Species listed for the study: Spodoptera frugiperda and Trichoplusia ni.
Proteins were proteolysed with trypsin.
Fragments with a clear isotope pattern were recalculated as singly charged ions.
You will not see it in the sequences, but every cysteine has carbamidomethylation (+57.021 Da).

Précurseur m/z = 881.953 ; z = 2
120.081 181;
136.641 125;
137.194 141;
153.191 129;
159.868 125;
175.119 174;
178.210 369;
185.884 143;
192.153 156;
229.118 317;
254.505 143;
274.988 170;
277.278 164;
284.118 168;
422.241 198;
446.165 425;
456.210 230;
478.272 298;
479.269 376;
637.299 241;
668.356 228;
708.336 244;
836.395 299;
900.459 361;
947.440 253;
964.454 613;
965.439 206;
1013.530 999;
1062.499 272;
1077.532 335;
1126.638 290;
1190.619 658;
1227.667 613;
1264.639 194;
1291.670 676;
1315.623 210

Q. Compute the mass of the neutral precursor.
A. 1761.891 Da, which is the difference m/z − 1.00728 multiplied by 2.

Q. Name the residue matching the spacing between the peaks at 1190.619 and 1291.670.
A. Gap 101.051: threonine (T), residue mass 101.048.

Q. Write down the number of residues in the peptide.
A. Length: 16 residues.

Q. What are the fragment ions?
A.
175.119	y1
229.118	b2
637.299	y5
668.356	b7-H2O
708.336	y6
836.395	y7
900.459	y8-CH4SO
964.454	y8
1077.532	y9
1190.619	y10
1227.667	y11-CH4SO
1291.670	y11

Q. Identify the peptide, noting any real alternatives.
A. VETAATLLQQASDM(ox)LR (confidence 99%)